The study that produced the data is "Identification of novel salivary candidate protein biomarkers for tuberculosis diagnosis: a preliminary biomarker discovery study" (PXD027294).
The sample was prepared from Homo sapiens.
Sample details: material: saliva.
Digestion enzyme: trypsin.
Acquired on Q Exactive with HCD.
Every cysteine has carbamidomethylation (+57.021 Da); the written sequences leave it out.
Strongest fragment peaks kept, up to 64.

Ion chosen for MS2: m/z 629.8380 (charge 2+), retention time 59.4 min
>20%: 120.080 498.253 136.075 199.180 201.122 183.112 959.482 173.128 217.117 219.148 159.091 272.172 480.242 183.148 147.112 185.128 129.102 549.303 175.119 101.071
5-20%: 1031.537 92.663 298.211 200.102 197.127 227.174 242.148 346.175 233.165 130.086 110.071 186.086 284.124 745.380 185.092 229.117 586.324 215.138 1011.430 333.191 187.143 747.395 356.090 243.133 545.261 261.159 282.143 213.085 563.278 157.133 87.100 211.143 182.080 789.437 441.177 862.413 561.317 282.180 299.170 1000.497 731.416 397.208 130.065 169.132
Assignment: VTVPDAITEWK
P(correct): 99%
Modifications: none
Molecular formula: C58H91N13O18
Theoretical neutral mass: 1257.6605 Da
Intensity explained: 33%
Protein: Alpha-2-macroglobulin-like protein 1 (A2ML1, A8K2U0)
Taxon: Homo sapiens
Precursor neutral mass: 1257.661 Da
Peptide ends: one end was not made by the enzyme
Order taken from the database: V1-T2, A6-I7, T8-E9
Explained peaks:
ion	m/z
y(1)-H2O	129.102
y(1)-NH3	130.086
y(1)	147.112
immonium W	159.091
a(2)	173.128
b(2)-H2O	183.112
b(2)	201.122
b(3)-H2O	282.180
internal PDA	284.124
y(2)	333.191
internal PDAI	397.208
y(8)++	480.242
internal PDAIT	498.253
y(4)-H2O	545.261
y(4)	563.278
y(6)	747.395
y(7)	862.413
y(8)	959.482